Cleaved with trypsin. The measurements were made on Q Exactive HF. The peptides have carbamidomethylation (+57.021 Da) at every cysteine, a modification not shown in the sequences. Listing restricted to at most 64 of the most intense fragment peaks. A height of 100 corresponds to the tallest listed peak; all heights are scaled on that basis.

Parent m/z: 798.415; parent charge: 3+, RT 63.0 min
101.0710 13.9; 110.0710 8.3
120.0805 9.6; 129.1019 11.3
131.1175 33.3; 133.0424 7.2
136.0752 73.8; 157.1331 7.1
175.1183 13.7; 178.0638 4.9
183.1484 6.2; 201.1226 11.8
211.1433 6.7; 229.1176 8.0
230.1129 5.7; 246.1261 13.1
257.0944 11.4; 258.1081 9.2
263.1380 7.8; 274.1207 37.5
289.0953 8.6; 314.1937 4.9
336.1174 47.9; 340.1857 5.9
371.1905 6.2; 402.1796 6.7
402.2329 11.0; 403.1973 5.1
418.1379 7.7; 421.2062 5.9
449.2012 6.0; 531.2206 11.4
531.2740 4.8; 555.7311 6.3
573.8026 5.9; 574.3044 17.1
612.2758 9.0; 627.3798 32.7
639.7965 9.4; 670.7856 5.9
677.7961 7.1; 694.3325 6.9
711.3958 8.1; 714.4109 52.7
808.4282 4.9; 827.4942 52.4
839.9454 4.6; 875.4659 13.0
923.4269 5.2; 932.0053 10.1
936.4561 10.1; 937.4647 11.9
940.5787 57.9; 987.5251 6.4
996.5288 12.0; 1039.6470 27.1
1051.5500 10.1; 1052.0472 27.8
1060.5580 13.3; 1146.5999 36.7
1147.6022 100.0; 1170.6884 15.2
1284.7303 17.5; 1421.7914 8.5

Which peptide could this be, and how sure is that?
* LCQELAEQHNMVIISPILER [0.99]

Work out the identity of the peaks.
imm(Q) (101.0710); imm(H) (110.0710); imm(C(cam)) (133.0424); y1+ (175.1183); internal PI-CO (183.1484); internal IS (201.1226); internal PI (211.1433); internal QE-CO (230.1129); a2+ (246.1261); internal QE (258.1081); b2+ (274.1207); internal CQ (289.0953); y5++ (314.1937); internal QEL (371.1905); b3+ (402.1796); internal CQE (418.1379); b4+ (531.2206); b10++ (612.2758); y5+ (627.3798); b11++ (677.7961); y12++ (711.3958); y6+ (714.4109); y7+ (827.4942); y14++ (839.9454); y15++ (875.4659); y16++ (932.0053); y8+ (940.5787); y17-H2O++ (987.5251); y17++ (996.5288); y9+ (1039.6470); y18-H2O++ (1051.5500); y18-NH3++ (1052.0472); y18++ (1060.5580); y10+ (1170.6884); y11+ (1284.7303); y12+ (1421.7914)

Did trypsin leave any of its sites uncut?
None present.

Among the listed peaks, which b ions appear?
b2, b3, b4, b10 and b11.

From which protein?
Beta-ureidopropionase (LOC116289666, A0A6P8HIQ9, Actinia tenebrosa), residues 165 to 184.

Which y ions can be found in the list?
y1, y5, y6, y7, y8, y9, y10, y11, y12, y14, y15, y16, y17 and y18.